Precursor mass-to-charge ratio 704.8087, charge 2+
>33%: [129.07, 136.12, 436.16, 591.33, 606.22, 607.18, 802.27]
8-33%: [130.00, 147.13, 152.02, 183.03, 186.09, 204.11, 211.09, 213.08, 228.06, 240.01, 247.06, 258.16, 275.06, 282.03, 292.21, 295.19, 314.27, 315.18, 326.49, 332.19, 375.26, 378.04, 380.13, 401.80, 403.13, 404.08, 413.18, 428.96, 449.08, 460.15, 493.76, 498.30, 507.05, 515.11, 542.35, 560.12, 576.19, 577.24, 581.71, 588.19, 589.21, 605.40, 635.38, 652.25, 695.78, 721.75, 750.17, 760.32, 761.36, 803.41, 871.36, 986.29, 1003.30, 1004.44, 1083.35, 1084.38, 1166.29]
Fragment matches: y1 +K at 147.13, y2 +Q at 275.06, y4 +SS at 449.08, y5 +Q at 577.24, y7 +PQ at 802.27, y7++ at 401.80, y10++ +PDS[Phospho] at 591.33, b2 +LN at 228.06, y1-H2O at 129.07, y2-NH3 at 258.16, y5-NH3 at 560.12, y8-H3PO4 at 871.36, y8-H3PO4++ at 436.16, y9-H3PO4 at 986.29, y10-H3PO4 at 1083.35, b2-NH3 at 211.09, b5-H2O at 589.21, b6-H3PO4 at 606.22, p-H2O++ at 695.78, y7 M+1 at 803.41
Potential peptides:
1. LNPDS[Phospho]PQQSSQK [confident, 99%]
Modifications: phosphorylation on S5 | Precursor mass error: -0.2 ppm | Matched intensity: 40% | Taxon: Mus musculus | Observed mass: 1407.603 Da

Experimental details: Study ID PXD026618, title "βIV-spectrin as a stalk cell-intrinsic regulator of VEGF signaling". The sample was obtained from Mus musculus. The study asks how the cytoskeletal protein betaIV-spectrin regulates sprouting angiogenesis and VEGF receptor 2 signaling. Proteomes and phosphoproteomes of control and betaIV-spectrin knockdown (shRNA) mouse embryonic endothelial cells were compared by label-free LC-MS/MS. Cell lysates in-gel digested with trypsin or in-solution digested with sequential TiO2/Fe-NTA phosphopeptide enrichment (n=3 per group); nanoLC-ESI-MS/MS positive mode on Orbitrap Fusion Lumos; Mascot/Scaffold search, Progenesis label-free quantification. Conditions of this sample: material: endothelial cells; extract: phosphopeptide enrichment, TiO2. MS instrument: Orbitrap Fusion Lumos. Fragment masses are of low resolution, good to about 0.5 m/z.